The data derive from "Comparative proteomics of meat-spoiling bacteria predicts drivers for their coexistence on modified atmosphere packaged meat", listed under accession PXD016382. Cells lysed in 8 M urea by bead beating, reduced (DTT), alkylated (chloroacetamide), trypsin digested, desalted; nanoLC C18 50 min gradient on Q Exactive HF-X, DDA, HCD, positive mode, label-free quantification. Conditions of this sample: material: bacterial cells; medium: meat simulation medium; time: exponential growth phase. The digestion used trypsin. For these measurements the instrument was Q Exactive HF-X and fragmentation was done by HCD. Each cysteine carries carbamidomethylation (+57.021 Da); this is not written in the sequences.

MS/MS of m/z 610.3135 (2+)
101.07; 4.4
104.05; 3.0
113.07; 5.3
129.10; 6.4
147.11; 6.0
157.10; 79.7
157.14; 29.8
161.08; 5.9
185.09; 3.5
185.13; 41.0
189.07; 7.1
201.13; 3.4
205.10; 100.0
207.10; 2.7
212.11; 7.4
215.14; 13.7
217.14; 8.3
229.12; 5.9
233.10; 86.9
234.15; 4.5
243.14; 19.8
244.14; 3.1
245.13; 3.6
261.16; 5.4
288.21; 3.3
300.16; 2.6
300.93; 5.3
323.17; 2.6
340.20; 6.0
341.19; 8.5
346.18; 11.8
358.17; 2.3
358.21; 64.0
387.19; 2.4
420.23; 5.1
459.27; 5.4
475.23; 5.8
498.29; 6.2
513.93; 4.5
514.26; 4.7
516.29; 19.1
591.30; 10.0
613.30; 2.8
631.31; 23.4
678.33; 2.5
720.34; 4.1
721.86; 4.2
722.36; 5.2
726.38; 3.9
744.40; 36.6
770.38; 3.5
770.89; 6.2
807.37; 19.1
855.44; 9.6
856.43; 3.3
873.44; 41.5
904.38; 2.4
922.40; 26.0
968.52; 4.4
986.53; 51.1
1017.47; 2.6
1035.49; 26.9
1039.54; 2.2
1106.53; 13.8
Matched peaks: b2 185.13, a2 157.14, y9 1035.49, y8 922.40, y7 807.37, y10 1106.53, y5 591.30, y1-H2O 129.10, y1 147.11, y3 420.23, y2 234.15, y6 720.34, internal ALD 300.16, y9-H2O 1017.47, y8-H2O 904.38, internal ALDS 387.19
Putative IDs:
1. IALDSEGNWSK: 0.90
Elemental formula: C53H82N14O19; Calculated mass: 1218.5881 Da; Error: +20.0 ppm; Intensity explained: 22%; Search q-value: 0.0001; Precursor neutral mass: 1218.612 Da; Order taken from the database: G7-N8
Probably mixed in: TMIELDGTPNK, 2+, precursor 609.81. Ions: b2 233.10, y2 261.16, b3 346.18, y3 358.21, y4 459.27, b4 475.23, y5 516.29, y6 631.31, y7 744.40, y8 873.44, y9 986.53